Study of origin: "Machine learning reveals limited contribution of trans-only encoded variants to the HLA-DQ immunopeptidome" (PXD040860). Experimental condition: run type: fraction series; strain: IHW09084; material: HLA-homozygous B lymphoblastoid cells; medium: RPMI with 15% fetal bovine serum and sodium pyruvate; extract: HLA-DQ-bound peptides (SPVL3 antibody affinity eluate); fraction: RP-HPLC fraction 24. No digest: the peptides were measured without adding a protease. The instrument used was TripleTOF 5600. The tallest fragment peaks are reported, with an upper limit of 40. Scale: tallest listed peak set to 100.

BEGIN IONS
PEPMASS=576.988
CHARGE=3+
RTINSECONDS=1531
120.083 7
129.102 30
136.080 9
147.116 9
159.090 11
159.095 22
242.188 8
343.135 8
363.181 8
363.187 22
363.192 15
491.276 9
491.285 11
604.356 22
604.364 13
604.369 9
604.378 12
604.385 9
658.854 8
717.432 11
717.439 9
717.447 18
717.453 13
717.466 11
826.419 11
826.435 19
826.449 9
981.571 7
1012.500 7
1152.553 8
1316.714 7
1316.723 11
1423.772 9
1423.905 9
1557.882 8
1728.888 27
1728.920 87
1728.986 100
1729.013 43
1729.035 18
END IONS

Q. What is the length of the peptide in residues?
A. Peptide length = 15 residues.

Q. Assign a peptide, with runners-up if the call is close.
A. GNLKGLENWLLKSEK (90%)

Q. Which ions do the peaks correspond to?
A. y1-18 129.102, immonium W 159.090, y3 363.187, y4 491.285, y5 604.364, y11^2 658.854, y6 717.453, b8 826.435, y11 1316.723, y13 1557.882

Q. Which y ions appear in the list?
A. y3, y4, y5, y6, y11 and y13.